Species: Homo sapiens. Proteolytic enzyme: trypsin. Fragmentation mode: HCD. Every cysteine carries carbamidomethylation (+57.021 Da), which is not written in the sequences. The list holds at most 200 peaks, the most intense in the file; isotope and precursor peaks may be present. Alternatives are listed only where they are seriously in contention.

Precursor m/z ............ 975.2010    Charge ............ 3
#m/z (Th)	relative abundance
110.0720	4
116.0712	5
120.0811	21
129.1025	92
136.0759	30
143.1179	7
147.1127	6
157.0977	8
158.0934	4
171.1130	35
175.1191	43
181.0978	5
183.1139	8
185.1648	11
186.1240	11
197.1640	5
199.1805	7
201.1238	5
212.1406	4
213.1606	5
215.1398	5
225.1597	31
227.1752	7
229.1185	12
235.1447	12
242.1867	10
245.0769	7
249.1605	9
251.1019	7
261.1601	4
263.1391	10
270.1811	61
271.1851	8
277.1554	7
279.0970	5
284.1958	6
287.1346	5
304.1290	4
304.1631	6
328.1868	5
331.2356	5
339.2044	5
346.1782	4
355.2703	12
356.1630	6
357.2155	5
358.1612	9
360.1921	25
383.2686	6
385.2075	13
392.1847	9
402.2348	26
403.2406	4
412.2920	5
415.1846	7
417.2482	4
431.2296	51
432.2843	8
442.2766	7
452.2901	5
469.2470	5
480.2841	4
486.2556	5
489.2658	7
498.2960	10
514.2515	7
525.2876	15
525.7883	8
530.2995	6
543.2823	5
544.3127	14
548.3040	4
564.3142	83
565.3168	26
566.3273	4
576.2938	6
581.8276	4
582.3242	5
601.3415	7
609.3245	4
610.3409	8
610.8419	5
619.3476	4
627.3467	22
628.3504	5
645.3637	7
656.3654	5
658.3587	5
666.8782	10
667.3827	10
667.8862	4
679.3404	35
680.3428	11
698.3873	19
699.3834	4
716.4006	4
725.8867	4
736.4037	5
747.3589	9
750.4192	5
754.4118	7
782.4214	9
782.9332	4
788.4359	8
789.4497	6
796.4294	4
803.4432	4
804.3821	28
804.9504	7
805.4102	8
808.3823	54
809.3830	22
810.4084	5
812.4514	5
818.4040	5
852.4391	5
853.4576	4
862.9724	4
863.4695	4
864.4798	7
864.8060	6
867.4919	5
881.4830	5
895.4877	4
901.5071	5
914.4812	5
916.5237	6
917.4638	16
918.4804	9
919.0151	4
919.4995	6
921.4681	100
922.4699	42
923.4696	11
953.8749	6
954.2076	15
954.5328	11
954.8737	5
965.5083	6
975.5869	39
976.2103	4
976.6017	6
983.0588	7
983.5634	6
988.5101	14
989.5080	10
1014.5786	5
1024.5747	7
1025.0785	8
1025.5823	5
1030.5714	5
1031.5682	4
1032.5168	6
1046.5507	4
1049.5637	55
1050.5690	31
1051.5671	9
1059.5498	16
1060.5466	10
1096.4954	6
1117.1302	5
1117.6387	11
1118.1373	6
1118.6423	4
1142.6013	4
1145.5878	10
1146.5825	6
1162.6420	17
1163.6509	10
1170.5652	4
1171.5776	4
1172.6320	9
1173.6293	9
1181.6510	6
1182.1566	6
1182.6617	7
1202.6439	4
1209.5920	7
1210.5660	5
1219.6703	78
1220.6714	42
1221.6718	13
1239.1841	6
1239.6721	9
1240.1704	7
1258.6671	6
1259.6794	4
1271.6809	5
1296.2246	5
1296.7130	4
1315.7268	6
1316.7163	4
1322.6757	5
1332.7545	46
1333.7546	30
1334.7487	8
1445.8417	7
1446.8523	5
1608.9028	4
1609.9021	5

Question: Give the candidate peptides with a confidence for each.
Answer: IGVLDEGKM(ox)KLDYILGLKIEDFLER
Conf.: 99%
Not ruled out: nothing close

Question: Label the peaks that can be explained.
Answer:
120.0811: F immonium
129.1025: internal GV-CO
136.0759: Y immonium
143.1179: a2
157.0977: internal GV
158.0934: y1-NH3
171.1130: b2
175.1191: y1
185.1648: internal VL-CO
186.1240: internal GK
199.1805: internal IL-CO
201.1238: internal LD-CO
213.1606: internal VL
227.1752: internal IL
229.1185: internal LD
242.1867: a3
245.0769: internal DE
249.1605: internal YI-CO
251.1019: internal DY-CO
261.1601: internal FL
270.1811: b3
271.1851: b3 iso1
277.1554: internal YI
279.0970: internal DY
284.1958: internal ILG
287.1346: y2-NH3
304.1631: y2
328.1868: internal VLD
355.2703: a4
357.2155: internal KLD
358.1612: internal LDE
383.2686: b4
385.2075: internal GVLD
392.1847: internal LDY
412.2920: internal LGLK
415.1846: internal LDEG
417.2482: y3
480.2841: b5-H2O
486.2556: internal KIED
498.2960: b5
525.2876: y8²⁺
525.7883: y8²⁺ iso1
564.3142: y4
565.3168: y4 iso1
581.8276: y9²⁺
582.3242: y9²⁺ iso1
601.3415: y10-H2O²⁺
609.3245: b6-H2O
610.3409: y10²⁺
610.8419: y10²⁺ iso1
658.3587: b12²⁺
666.8782: y11²⁺
667.3827: y11²⁺ iso1
667.8862: y11²⁺ iso2
679.3404: y5
680.3428: y5 iso1
796.4294: b14²⁺
804.9504: y13²⁺
808.3823: y6
809.3830: y6 iso1
812.4514: b8
853.4576: y14-H2O²⁺
881.4830: b16²⁺
895.4877: b9-CH4SO
919.0151: y15²⁺
921.4681: y7
922.4699: y7 iso1
923.4696: y7 iso2
983.0588: y16²⁺
983.5634: y16²⁺ iso1
1049.5637: y8
1050.5690: y8 iso1
1051.5671: y8 iso2
1162.6420: y9
1163.6509: y9 iso1
1202.6439: y10-NH3
1219.6703: y10
1220.6714: y10 iso1
1221.6718: y10 iso2
1315.7268: y11-NH3
1332.7545: y11
1333.7546: y11 iso1
1334.7487: y11 iso2
1445.8417: y12
1446.8523: y12 iso1
1608.9028: y13
1609.9021: y13 iso1

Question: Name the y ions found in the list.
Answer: y1, y2, y3, y4, y5, y6, y7, y8, y9, y10, y11, y12, y13, y15 and y16.